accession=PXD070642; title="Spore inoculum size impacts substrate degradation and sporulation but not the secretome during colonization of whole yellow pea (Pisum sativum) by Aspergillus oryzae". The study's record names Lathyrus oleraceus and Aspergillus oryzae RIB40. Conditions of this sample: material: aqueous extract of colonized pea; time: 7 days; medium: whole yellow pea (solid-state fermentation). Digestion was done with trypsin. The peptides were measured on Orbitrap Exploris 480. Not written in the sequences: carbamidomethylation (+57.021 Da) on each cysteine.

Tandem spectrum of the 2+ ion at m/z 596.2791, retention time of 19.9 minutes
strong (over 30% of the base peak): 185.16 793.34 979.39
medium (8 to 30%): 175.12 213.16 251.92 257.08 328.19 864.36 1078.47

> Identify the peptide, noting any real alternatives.
* LVDASEDESAR | very high

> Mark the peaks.
979.39 -> y9 | 185.16 -> a2 | 793.34 -> y7 | 864.36 -> y8 | 213.16 -> b2 | 1078.47 -> y10 | 175.12 -> y1 | 328.19 -> b3

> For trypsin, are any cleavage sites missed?
Zero.

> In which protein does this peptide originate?
arginine--tRNA ligase (AO090026000140, Q2UFN1, Aspergillus oryzae), residues 278 to 288.

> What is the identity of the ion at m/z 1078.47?
The ion y10 gives the peak at m/z 1078.47; it corresponds to the last 10 residues (VDASEDESAR), charge 1+.

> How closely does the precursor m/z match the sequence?
The calculated m/z equals 596.2780; accordingly, the error equals +1.8 ppm.